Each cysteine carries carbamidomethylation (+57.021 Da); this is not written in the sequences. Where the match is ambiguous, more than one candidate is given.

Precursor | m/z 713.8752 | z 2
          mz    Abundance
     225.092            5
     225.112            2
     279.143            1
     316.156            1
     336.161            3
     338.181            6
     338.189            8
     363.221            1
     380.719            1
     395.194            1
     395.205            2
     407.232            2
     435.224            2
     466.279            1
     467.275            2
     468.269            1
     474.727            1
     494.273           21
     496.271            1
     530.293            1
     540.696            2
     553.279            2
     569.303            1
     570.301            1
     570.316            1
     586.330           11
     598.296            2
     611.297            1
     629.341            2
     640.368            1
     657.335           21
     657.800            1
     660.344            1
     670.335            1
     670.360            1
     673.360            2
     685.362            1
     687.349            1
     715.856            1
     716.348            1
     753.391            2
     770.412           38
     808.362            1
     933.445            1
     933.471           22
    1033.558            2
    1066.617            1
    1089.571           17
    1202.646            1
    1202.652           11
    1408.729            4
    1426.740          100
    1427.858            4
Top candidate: SHLGVYPSPGVSAR
Assignment confidence: 0.99
Competing matches: nothing close
Molecular formula: C63H99N19O19
Calculated mass: 1425.7365 Da
Error: -0.4 ppm
Matched intensity: 80%
Protein match: Imidazolonepropionase related amidohydrolase (CCNA_02050, A0A0H3C824)
Location: 131-144
Precursor neutral mass: 1425.736 Da
Specificity: one end was not made by the enzyme
Residues whose order the peaks leave open: P9-R14
What each peak is:
316.156: y3-NH3+
338.181: b3+
395.205: b4+
466.279: a5+
494.273: b5+
569.303: y6-NH3+
586.330: y6+
629.341: a6+
657.335: b6+
670.360: y13++
673.360: y7+
753.391: y8-NH3+
770.412: y8+
933.471: y9+
1089.571: y11+
1202.652: y12+
1426.740: parent+

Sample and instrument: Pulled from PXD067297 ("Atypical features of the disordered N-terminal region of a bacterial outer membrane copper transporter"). Species sampled: Caulobacter vibrioides NA1000. Sample conditions: strain: NA1000; medium: PYE. Proteolysis was carried out with trypsin. Acquisition was done on timsTOF Pro.